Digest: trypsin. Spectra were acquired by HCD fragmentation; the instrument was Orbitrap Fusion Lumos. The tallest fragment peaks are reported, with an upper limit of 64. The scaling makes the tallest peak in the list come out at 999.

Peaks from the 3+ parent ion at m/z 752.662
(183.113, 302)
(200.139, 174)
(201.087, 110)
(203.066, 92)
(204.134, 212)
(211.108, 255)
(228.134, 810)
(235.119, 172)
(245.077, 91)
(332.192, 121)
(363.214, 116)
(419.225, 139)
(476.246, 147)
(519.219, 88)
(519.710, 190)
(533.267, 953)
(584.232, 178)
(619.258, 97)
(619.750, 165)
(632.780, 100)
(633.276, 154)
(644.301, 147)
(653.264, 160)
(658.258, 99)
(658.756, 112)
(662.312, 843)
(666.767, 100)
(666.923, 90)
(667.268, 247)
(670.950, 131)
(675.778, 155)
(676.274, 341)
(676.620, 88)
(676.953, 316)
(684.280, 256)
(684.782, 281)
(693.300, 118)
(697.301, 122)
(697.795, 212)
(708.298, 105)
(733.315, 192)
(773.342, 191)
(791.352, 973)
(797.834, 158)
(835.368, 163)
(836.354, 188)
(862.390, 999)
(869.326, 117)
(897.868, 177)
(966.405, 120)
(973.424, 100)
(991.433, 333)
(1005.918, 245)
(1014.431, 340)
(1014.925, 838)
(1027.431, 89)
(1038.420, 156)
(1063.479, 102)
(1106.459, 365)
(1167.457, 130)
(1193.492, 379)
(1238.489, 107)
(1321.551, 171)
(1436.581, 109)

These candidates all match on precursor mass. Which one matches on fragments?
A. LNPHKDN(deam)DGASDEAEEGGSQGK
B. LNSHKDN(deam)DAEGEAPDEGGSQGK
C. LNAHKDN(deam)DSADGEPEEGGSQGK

A (LNPHKDN(deam)DGASDEAEEGGSQGK).

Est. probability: 0.95
Peak annotations: 204.134 -> y2 | 332.192 -> y3 | 419.225 -> y4 | 476.246 -> y5 | 533.267 -> y6 | 662.312 -> y7 | 791.352 -> y8 | 862.390 -> y9 | 991.433 -> y10 | 1106.459 -> y11 | 1193.492 -> y12 | 1321.551 -> y14 | 1436.581 -> y15 | 897.868 -> y18++ | 966.405 -> y19++ | 1014.925 -> y20++ | 676.953 -> y20+++ | 228.134 -> b2 | 1063.479 -> b10 | 633.276 -> b12++ | 697.795 -> b13++ | 733.315 -> b14++ | 797.834 -> b15++ | 644.301 -> y7-H2O | 773.342 -> y8-H2O | 973.424 -> y10-H2O | 1005.918 -> y20-H2O++ | 211.108 -> b2-NH3 | 200.139 -> a2 | 201.087 -> int(EA) | 203.066 -> int(SD) | 235.119 -> int(PH) | 245.077 -> int(DE) | 363.214 -> int(PHK) | 708.298 -> int(PHKDN(deam)D)